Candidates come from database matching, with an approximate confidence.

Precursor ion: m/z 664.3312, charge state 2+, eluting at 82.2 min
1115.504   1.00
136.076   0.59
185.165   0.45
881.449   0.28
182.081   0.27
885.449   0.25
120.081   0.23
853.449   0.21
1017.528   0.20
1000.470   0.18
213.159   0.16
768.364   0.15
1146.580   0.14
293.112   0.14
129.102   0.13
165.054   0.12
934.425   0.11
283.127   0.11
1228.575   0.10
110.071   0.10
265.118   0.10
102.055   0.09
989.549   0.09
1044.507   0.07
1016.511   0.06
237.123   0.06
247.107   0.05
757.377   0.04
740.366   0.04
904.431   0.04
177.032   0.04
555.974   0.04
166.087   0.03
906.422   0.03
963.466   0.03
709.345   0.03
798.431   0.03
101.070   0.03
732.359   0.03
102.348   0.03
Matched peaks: 182.081 y1; 885.449 y7; 1000.470 y8; 1115.504 y9; 1228.575 y10; 213.159 b2; 757.377 b7; 1017.528 b9; 1146.580 b10; 293.112 y2-H2O; 740.366 b7-NH3; 185.165 a2; 102.055 immonium E; 120.081 immonium F; 136.076 immonium Y
Putative IDs:
1. VLDDSARFLEY 99%
Mods: none
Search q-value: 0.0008
Organism: Homo sapiens

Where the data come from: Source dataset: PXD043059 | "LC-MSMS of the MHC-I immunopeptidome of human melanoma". Organism: Homo sapiens. Recorded for this sample: extract: MHC class I immunoprecipitated peptides. Peptides analyzed as is, no protease digest. Instrument of acquisition: orbitrap.